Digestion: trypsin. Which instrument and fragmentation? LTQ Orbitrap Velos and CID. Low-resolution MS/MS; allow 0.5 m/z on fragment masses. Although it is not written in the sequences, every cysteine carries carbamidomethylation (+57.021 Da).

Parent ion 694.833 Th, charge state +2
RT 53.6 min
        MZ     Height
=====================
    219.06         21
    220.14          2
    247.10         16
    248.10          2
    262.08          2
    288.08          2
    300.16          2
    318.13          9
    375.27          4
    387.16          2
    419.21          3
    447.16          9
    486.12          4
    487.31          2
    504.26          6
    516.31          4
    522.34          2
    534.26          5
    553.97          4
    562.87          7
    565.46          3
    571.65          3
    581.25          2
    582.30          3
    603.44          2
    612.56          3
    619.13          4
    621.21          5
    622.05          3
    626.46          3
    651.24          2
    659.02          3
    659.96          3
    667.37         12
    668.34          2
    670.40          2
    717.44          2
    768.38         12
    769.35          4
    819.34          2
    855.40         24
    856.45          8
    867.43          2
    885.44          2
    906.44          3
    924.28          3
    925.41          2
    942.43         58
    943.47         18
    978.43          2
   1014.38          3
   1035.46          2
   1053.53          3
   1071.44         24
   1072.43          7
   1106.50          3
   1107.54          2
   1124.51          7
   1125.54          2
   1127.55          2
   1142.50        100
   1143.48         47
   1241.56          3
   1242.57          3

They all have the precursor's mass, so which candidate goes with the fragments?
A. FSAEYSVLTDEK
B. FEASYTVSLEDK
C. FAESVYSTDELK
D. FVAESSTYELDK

D (FVAESSTYELDK).

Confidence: confident
Identified fragments: 219.06 (a(2)), 247.10 (b(2)), 262.08 (y(2)), 300.16 (b(3)-H2O), 318.13 (b(3)), 375.27 (y(3)), 419.21 (a(4)), 447.16 (b(4)), 504.26 (y(4)), 516.31 (b(5)-H2O), 534.26 (b(5)), 667.37 (y(5)), 668.34 (y(5) 13C), 768.38 (y(6)), 769.35 (y(6) 13C), 855.40 (y(7)), 856.45 (y(7) 13C), 867.43 (b(8)-H2O), 885.44 (b(8)), 942.43 (y(8)), 943.47 (y(8) 13C), 1014.38 (b(9)), 1053.53 (y(9)-H2O), 1071.44 (y(9)), 1072.43 (y(9) 13C), 1124.51 (y(10)-H2O), 1127.55 (b(10)), 1142.50 (y(10)), 1143.48 (y(10) 13C), 1241.56 (y(11)), 1242.57 (b(11))